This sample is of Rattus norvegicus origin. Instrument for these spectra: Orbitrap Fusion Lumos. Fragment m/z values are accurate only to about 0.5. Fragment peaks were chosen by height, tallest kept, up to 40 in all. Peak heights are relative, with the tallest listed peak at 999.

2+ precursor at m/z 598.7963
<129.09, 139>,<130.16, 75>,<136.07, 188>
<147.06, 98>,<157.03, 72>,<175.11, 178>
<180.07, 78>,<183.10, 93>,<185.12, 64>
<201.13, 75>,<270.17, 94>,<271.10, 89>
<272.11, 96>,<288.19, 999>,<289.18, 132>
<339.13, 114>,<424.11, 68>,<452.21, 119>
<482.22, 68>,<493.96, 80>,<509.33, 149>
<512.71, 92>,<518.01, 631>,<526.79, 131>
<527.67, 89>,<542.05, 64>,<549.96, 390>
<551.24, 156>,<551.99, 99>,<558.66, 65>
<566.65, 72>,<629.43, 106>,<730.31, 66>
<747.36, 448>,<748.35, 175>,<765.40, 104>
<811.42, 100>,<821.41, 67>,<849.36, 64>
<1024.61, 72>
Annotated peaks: 175.11 (y_1), 288.19 (y_2), 270.17 (b_2), 157.03 (y_1-H2O), 339.13 (b_3-H3PO4), 452.21 (b_4-H3PO4), 811.42 (b_7-H3PO4), 129.09 (a_1), 549.96 (precursor-H3PO4++)
Likeliest peptide: RLS[+79.9663]LPM[+15.9949]DIR (confident, 99%)
Modified residues: phosphorylation on S3 and oxidation on M6
Precursor error: -0.3 ppm
Source protein: Cyclin-dependent kinase 18 (Cdk18, O35832)